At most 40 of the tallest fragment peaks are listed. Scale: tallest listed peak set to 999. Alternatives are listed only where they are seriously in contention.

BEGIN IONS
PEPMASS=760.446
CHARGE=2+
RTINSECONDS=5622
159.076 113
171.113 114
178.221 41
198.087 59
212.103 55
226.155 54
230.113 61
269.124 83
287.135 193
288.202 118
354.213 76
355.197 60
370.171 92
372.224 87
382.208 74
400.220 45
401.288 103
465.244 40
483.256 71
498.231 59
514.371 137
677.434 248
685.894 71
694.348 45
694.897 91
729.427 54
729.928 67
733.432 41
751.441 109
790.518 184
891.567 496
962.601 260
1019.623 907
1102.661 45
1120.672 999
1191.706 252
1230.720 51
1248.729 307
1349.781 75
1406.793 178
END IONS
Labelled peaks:
y10: 1120.672
y9: 1019.623
y7: 891.567
y12: 1248.729
y8: 962.601
y11: 1191.706
y5: 677.434
int GTGA: 287.135
y6: 790.518
y14: 1406.793
y4: 514.371
y2: 288.202
b2: 171.113
int GT: 159.076
prec-H2O++: 751.441
y3: 401.288
b14++: 694.897
a5: 372.224
y13: 1349.781
b5-H2O: 382.208
b6-H2O: 483.256
b14-H2O++: 685.894
int TGA: 230.113
int TGA-H2O: 212.103
y12-H2O: 1230.720
y10-H2O: 1102.661
b5: 400.220
Best hit: IGTGATGATLYLLRL [very strong]
Modifications: none; Molecular formula: C69H118N18O20; Calculated monoisotopic mass: 1518.8770 Da; Bonds covered: 14 of 14; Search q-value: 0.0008; Protein match: Cytochrome c oxidase subunit NDUFA4 (NDUFA4, O00483)

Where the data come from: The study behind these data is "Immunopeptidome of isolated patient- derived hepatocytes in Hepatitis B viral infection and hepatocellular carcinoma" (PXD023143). Sampled organism(s): Homo sapiens. Sample details: extract: HLA-I bound peptides (immunoprecipitation). Digestion enzyme: none used. The measurements used Orbitrap Fusion Lumos as the mass spectrometer and HCD for fragmentation.